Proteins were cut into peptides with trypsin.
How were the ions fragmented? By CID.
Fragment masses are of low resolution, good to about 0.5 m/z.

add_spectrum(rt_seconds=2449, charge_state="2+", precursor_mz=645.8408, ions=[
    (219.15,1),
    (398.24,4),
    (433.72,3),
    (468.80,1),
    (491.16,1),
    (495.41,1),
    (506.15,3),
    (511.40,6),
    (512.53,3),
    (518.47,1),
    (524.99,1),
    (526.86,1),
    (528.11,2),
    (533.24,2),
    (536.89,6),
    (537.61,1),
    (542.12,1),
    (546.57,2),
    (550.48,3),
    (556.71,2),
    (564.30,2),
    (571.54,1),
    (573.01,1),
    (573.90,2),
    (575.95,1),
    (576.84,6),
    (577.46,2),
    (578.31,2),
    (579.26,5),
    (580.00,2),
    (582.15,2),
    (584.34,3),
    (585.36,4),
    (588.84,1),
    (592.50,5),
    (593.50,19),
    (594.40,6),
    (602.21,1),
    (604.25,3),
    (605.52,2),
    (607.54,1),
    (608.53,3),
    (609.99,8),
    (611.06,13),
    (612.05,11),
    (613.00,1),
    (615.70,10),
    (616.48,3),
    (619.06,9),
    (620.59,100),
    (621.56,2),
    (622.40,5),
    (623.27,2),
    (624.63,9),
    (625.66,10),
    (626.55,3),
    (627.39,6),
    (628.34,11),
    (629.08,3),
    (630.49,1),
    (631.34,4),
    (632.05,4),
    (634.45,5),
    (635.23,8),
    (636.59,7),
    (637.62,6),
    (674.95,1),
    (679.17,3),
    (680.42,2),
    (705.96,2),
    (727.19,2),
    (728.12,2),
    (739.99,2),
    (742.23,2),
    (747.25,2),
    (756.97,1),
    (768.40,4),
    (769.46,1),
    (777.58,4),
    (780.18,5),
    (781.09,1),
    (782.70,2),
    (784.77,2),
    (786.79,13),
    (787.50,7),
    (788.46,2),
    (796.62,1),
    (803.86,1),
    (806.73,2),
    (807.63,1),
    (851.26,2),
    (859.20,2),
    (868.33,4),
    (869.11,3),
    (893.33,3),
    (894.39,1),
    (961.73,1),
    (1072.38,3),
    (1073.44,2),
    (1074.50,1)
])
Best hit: [Carbamidomethyl]-KIVITDC[Carbamidomethyl]GQLS
Confidence in the match: 0.55
Peak annotations: b3 (398.24); b4 (511.40); b4+i (512.53); b10(2+) (593.50); y6 (679.17); y7 (780.18); y7+i (781.09); y8 (893.33); y8+i (894.39); b9 (1072.38); b9+i (1073.44)